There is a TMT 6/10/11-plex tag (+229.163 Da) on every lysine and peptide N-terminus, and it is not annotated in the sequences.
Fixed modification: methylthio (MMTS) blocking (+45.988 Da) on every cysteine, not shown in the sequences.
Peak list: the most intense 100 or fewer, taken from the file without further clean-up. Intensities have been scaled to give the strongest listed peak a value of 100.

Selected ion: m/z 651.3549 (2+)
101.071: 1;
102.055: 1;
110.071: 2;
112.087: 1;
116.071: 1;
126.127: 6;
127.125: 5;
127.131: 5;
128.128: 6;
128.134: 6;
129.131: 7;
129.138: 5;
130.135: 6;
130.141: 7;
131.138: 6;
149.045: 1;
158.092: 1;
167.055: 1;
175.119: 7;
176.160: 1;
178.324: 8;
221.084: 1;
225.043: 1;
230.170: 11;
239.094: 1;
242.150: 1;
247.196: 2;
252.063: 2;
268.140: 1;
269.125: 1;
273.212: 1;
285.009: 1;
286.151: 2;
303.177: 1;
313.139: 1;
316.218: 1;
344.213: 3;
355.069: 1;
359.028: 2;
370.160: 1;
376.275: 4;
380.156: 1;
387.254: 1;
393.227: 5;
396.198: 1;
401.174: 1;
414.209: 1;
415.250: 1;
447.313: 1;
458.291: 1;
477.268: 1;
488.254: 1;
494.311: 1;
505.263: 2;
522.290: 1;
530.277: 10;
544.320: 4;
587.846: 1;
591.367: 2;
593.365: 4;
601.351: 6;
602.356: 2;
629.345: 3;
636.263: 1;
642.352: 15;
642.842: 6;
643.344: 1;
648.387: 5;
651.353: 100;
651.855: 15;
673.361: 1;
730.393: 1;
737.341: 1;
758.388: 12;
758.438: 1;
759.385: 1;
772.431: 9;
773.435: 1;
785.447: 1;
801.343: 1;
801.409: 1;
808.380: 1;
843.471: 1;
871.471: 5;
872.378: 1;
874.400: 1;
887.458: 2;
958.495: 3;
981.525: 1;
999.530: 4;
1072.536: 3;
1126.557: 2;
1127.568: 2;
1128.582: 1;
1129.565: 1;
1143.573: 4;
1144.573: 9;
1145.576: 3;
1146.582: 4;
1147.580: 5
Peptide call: NADVELQQR (near certain)
Elemental formula: C51[13C]4H93N16[15N]O19
Backbone bonds with an ion: 8 of 8
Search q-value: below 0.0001
Observed mass: 1300.695 Da
Order not fixed by the main ion series: none
Assignments:
imm Q: 101.071
imm E: 102.055
imm R-NH3: 112.087
reporter: 126.127
reporter: 127.125
reporter: 127.131
reporter: 128.128
reporter: 128.134
reporter: 129.131
reporter: 129.138
reporter: 130.135
reporter: 130.141
reporter: 131.138
y1-NH3: 158.092
y1: 175.119
cleaved tag: 230.170
internal LQ: 242.150
y2-NH3: 286.151
y2: 303.177
a1: 316.218
b1: 344.213
a2: 387.254
y3-NH3: 414.209
b2: 415.250
b3: 530.277
y4: 544.320
a4: 601.351
a4 iso1: 602.356
b4: 629.345
p-H2O(2+): 642.352
p-NH3(2+): 642.842
p-NH3(2+) iso1: 643.344
p(2+): 651.353
p(2+) iso1: 651.855
y5: 673.361
a5: 730.393
b5: 758.388
b5 iso1: 759.385
y6: 772.431
y6 iso1: 773.435
a6: 843.471
b6: 871.471
y7: 887.458
y8: 958.495
b7-H2O: 981.525
b7: 999.530

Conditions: Taxon: Mus musculus. Recorded for this sample: strain: C57BL/6J; material: quadriceps muscle; extract: TiO2 phosphopeptide enrichment (acetyl-lysine flow-through); sex: male; mixed groups: young, aged, aged + Corylin, pooled reference. Proteins were subjected to digestion with trypsin. Acquisition was done on Orbitrap Fusion Lumos.